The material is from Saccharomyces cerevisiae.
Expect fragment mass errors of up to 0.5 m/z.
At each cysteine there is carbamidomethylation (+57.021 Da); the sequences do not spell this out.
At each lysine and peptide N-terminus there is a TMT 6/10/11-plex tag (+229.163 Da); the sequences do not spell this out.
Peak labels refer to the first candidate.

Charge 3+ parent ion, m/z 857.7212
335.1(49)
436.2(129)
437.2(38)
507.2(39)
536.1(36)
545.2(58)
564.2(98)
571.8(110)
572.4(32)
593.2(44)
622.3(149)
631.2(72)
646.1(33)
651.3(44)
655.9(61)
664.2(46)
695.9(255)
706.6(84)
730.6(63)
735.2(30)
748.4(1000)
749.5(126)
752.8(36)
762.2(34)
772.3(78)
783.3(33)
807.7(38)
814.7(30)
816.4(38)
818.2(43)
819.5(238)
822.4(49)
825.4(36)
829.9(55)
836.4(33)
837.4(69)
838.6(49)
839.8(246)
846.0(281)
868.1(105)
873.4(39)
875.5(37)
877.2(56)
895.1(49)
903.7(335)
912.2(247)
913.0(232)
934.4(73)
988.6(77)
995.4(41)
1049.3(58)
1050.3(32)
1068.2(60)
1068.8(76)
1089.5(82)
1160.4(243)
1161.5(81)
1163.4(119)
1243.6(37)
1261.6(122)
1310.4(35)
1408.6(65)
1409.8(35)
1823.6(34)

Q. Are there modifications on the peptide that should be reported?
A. No, there is none to report.

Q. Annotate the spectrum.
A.
- 335.1: y2
- 436.2: y3
- 437.2: y3 13C
- 507.2: y4
- 564.2: y5
- 651.3: y6
- 655.9: y12++
- 695.9: b11-H2O++
- 706.6: y13++
- 748.4: y7
- 749.5: y7 13C
- 752.8: b12-H2O++
- 772.3: b5
- 783.3: y15-H2O++
- 819.5: b13++ or y8
- 868.1: b14-H2O++
- 873.4: b6
- 903.7: b15-H2O++
- 912.2: b15++
- 934.4: y9
- 988.6: b7
- 995.4: b17-H2O++
- 1049.3: y10
- 1050.3: y10 13C
- 1089.5: b8
- 1160.4: b9
- 1161.5: b9 13C
- 1163.4: y11
- 1243.6: b10-H2O
- 1261.6: b10
- 1310.4: y12
- 1408.6: b11
- 1409.8: b11 13C
- 1823.6: b15

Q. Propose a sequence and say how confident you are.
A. VANEETDTATFNDDAPSGATCR
Confidence in the match: 0.99

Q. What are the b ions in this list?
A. b5, b6, b7, b8, b9, b10, b11 and b15.

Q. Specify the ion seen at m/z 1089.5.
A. The ion b8 gives the peak at m/z 1089.5; it corresponds to the first 8 residues (VANEETDT), charge 1+.

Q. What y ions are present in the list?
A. y2, y3, y4, y5, y6, y7, y9, y10, y11, y12 and y13.

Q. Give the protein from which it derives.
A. ERAD-associated E3 ubiquitin-protein ligase DOA10 (SSM4, P40318), residues 19 to 40.